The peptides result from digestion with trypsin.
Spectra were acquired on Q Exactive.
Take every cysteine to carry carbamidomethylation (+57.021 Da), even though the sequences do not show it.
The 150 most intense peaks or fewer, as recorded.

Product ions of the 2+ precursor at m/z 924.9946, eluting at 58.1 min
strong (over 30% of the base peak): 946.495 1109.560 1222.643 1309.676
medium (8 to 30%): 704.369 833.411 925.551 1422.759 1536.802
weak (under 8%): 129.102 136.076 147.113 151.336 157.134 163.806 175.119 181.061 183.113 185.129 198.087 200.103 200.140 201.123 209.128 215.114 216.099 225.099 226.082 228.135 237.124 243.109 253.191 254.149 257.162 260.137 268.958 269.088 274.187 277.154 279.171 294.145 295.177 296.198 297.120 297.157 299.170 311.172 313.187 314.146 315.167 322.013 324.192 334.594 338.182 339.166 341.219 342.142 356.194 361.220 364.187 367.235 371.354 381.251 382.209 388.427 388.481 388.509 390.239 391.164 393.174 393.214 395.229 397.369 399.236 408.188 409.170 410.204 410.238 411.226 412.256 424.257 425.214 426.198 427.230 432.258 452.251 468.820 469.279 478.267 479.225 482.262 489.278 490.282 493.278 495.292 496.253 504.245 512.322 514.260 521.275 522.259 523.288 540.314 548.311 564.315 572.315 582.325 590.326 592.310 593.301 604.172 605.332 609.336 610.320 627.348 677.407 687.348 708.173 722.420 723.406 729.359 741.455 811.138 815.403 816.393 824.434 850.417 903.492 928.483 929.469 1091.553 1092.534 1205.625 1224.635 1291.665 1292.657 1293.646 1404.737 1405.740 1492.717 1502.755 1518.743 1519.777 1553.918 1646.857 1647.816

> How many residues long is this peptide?
17 residues long.

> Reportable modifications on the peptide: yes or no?
Modifications to report: none.

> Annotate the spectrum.
- y1+, 175.119
- y2+, 274.187
- y3+, 361.220
- y4+, 432.258
- y5+, 489.278
- y6+, 590.326
- y7+, 704.369
- y8+, 833.411
- y9+, 946.495
- y10+, 1109.560
- y11+, 1222.643
- y12+, 1309.676
- y13+, 1422.759
- y14+, 1536.802
- b2+, 185.129
- b3+, 313.187
- b4+, 427.230
- b5+, 540.314
- b6+, 627.348
- b8+, 903.492
- y2-NH3+, 257.162
- y6-H2O+, 572.315
- y7-NH3+, 687.348
- y8-H2O+, 815.403
- y8-NH3+, 816.393
- y9-H2O+, 928.483
- y9-NH3+, 929.469
- y10-H2O+, 1091.553
- y10-NH3+, 1092.534
- y11-NH3+, 1205.625
- y12-H2O+, 1291.665
- y12-NH3+, 1292.657
- y13-H2O+, 1404.737
- y14-NH3+, 1519.777
- y15-H2O+, 1646.857
- b3-H2O+, 295.177
- b4-NH3+, 410.204
- b5-NH3+, 523.288
- b6-H2O+, 609.336
- b6-NH3+, 610.320
- b7-H2O+, 722.420
- b7-NH3+, 723.406
- a2+, 157.134
- a4+, 399.236
- a5+, 512.322
- int LS-H2O, 183.113
- int NT-H2O, 198.087
- int AQ, 200.103
- int NL-CO, 200.140
- int LS, 201.123
- int QN-CO, 215.114
- int NT, 216.099
- int NL, 228.135
- int QN, 243.109
- int LY, 277.154
- int NLS-H2O, 297.157
- int AQN, 314.146
- int NLS, 315.167
- int QNL, 356.194
- int SLY, 364.187
- int LYL, 390.239
- immonium Y, 136.076
- y5+ 13C, 490.282
- y13-H2O+ 13C, 1405.740

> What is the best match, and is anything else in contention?
LAQNLSLYLENTGASVR 99%